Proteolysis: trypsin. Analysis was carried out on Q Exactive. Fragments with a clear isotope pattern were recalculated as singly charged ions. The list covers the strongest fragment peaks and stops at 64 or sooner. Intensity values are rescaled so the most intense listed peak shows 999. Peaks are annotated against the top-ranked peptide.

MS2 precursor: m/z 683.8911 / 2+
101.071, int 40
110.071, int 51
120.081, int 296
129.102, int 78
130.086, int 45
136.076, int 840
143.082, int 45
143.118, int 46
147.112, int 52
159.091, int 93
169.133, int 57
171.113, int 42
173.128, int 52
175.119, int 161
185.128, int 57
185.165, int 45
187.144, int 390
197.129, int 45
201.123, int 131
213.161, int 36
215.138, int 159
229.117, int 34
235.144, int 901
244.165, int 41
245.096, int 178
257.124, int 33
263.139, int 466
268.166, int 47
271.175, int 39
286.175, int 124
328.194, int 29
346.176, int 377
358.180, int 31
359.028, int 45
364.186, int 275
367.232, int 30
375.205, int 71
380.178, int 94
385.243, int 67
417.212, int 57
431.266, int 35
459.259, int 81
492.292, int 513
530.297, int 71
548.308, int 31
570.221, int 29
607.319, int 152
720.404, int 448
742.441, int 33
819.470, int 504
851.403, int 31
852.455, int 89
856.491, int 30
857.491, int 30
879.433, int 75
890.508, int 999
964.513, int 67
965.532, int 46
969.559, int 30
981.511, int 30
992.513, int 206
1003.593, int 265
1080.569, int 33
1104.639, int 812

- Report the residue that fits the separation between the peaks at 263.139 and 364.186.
  Difference 101.047, in line with threonine (T) (residue mass 101.048).

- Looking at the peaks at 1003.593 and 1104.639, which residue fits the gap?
  The two peaks differ by 101.046; this matches threonine (T), residue mass 101.048.

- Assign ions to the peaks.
  y8 at 890.508; a2 at 235.144; imm. Y at 136.076; y10 at 1104.639; y4 at 492.292; y7 at 819.470; b2 at 263.139; y6 at 720.404; internal TI-CO at 187.144; b3-H2O at 346.176; imm. F at 120.081; b3 at 364.186; y9 at 1003.593; y1 at 175.119; internal TI at 215.138; y5 at 607.319; internal VT at 201.123; internal TIA at 286.175; b4-H2O at 459.259; b5-H2O at 530.297; internal VTIA at 385.243; internal IA at 185.128; internal VT-CO at 173.128; internal TIA-H2O at 268.166; internal AV-CO at 143.118; internal VL-CO at 185.165; internal TI-H2O at 197.129; internal AV at 171.113; y2-NH3 at 271.175; internal VL at 213.161; internal LD at 229.117; b5 at 548.308

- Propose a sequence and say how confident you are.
  YVTIAVLDGFLR (99%)